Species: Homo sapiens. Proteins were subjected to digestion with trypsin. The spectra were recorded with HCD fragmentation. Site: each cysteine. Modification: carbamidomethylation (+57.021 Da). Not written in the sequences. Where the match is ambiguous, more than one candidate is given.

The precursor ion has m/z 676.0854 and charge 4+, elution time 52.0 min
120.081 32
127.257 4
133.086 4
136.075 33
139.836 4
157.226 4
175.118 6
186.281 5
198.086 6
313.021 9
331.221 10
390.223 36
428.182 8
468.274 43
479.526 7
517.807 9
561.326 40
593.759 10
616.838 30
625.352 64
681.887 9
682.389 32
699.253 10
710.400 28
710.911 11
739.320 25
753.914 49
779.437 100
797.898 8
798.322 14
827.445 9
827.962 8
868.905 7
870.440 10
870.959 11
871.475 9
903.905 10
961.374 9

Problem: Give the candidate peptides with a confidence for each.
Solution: WHDMEVYSFSGLQSVPPLAPERR (confidence 0.99)

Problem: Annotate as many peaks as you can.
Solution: 120.081 -> F immonium, 136.075 -> Y immonium, 175.118 -> y1+, 331.221 -> y2+, 468.274 -> y8++, 517.807 -> y9++, 561.326 -> y10++, 616.838 -> y11-NH3++, 625.352 -> y11++, 681.887 -> y12++, 699.253 -> b5+, 710.400 -> y13++, 753.914 -> y14++, 798.322 -> b6+, 827.445 -> y15++, 870.959 -> y16++, 961.374 -> b7+